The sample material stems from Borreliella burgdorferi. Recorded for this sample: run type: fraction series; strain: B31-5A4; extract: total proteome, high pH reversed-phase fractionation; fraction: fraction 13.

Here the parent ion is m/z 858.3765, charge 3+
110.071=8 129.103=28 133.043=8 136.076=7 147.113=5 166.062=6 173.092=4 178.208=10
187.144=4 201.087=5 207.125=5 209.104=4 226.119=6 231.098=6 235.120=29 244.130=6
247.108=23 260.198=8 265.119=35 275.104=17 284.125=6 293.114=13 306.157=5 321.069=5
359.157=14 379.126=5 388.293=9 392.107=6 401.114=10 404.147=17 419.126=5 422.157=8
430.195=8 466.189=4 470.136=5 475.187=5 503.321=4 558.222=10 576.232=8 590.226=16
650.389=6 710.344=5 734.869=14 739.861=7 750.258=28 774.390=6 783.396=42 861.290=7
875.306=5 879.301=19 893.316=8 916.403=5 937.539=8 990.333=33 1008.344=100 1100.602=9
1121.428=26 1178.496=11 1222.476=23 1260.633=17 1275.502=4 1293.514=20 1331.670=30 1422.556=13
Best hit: EEC[+57.0215]C[+57.0215]AKDDPHAC[+57.0215]YSTVFDKLK, probability 99%
Modifications: carbamidomethylation on C3, carbamidomethylation on C4 and carbamidomethylation on C12 | Chemical formula: C108H165N29O38S3 | Error: +1.7 ppm | Matched intensity: 55% | Cleavages seen: 13 of 20 | Precursor neutral mass: 2572.108 Da
Annotated peaks: 147.113 is y1 +K; 260.198 is y2 +L; 388.293 is y3 +K; 503.321 is y4 +D; 650.389 is y5 +F; 937.539 is y8 +STV; 1100.602 is y9 +Y; 1260.633 is y10 +C[+57.0215]; 1331.670 is y11 +A; 734.869 is y12^2 +H; 783.396 is y13^2 +P; 419.126 is b3 +EEC[+57.0215]; 893.316 is b7; 1008.344 is b8 +D; 129.103 is y1-H2O; 774.390 is y13-H2O^2; 401.114 is b3-H2O; 875.306 is b7-H2O; 990.333 is b8-H2O; 231.098 is a2; 207.125 is int PH-CO; 209.104 is int HA; 235.120 is int PH; 244.130 is int KD; 306.157 is int PHA; 321.069 is int C[+57.0215]C[+57.0215]; 359.157 is int KDD; 392.107 is int C[+57.0215]C[+57.0215]A; 430.195 is int AKDD; 466.189 is int PHAC[+57.0215]; 110.071 is immonium H; 133.043 is immonium C(cam); 136.076 is immonium Y